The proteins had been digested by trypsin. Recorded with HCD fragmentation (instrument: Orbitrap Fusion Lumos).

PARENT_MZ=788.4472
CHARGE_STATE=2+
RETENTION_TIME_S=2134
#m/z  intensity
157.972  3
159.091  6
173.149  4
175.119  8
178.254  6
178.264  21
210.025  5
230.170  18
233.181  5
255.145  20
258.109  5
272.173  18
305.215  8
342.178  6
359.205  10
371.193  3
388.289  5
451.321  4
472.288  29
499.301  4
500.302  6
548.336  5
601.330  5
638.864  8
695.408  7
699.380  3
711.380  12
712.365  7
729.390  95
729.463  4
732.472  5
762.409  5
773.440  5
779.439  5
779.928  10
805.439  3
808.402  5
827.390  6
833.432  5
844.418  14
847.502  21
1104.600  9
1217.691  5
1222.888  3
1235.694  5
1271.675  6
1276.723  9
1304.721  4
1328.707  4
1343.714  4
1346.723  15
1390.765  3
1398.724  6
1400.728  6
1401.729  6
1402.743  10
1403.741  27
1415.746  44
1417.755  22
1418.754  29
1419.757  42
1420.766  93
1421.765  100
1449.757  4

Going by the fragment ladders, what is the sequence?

Charge 2+ and m/z 788.4472 put the neutral mass of the precursor at 1574.880 Da.

y ladder (C-terminus first), start = water + proton (19.018):
y1 175.119: +156.101 = R
y2 272.173: +97.054 = P
y3 359.205: +87.032 = S
y4 472.288: +113.083 = L/I
y5 601.330: +129.042 = E
y6 729.390: +128.060 = Q
y7 844.418: +115.028 = D
y8 1276.723: +432.305 = K(+304.21)
Beyond the last y ion, up to the whole peptide (MH+): 299.16 = a gap, perhaps L/I + W

b series from the N-terminal end, starting value H+ (1.007):
b? 732.472: +731.465 = an unread stretch
b? 847.502: +115.030 = D
b? 1104.600: +257.098 = a gap, perhaps A + W, or C(+57.02) + P, or E + Q
b? 1217.691: +113.091 = L/I
b? 1304.721: +87.030 = S
Last b ion to MH+ minus water: 253.16 = a gap, perhaps P + R

Result: <gap 299.16>K[TMTpro]DQELSPR, incomplete where a mass is shown. Each L may be isoleucine.

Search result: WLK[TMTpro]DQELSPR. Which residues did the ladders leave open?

299.16 = WL (calculated 299.163)
The peptide's calculated mass is 1574.874 Da.

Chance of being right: 0.99
Peaks accounted for: y1 at 175.12 | y2 at 272.17 | y3 at 359.21 | y4 at 472.29 | y5 at 601.33 | y6 at 729.39 | y7 at 844.42 | y8 at 1276.72 | y8 2+ at 638.86 | y9 2+ at 695.41 | b3 at 732.47 | b4 at 847.50 | b6 at 1104.60 | b7 at 1217.69 | b8 at 1304.72 | y2-NH3 at 255.15 | y3-NH3 at 342.18 | y6-H2O at 711.38 | y6-NH3 at 712.37 | y7-NH3 at 827.39 | parent-H2O 2+ at 779.44 | parent-NH3 2+ at 779.93 | QEL internal at 371.19 | K[TMTpro]DQE internal at 805.44 | imm(W) at 159.09 | intact tag at 305.22